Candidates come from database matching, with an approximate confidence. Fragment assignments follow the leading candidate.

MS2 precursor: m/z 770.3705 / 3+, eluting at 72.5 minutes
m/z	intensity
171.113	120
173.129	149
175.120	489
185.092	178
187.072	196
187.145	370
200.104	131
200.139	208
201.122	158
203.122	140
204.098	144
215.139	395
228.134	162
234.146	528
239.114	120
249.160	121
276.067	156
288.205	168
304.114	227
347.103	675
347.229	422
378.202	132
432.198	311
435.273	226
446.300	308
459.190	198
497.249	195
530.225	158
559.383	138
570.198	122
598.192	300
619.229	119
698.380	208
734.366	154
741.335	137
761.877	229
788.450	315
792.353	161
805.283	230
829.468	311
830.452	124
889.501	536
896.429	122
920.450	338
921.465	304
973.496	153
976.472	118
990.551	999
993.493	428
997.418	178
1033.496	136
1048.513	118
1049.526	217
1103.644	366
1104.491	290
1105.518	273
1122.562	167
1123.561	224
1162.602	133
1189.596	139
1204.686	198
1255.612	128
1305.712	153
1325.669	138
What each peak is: y2 +SK at 234.15 | y3 +I at 347.23 | y4 +V at 446.30 | y5 +I at 559.38 | y7 +ND at 788.45 | y8 +T at 889.50 | y9 +T at 990.55 | y10 +L at 1103.64 | y11 +T at 1204.69 | b2 +AD at 187.07 | b3 +C(+57.02) at 347.10 | b7 at 805.28 | y4-17^2+ at 215.14 | y18-17^2+ at 973.50 | int PTME at 459.19 | int PTMEA at 530.23
First choice: ADC(+57.02)PTMEAQTTLTTNDIVISK [99%]
Modifications: carbamidomethylation on C3 | Formula: C95H161N25O37S2 | Bonds covered: 12 of 20 | Protein: Protein Red (IK, Q13123) | Neutral mass: 2308.090 Da | Stretches of unproven order: A1-D2, P4-E7, A8-T10, N15-D16, S20-K21

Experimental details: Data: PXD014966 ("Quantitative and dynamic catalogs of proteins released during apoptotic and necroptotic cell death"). Derived from Homo sapiens. Sample conditions: time: 3 h; method: label-free. Enzyme: trypsin. Note that fragmentation was by HCD.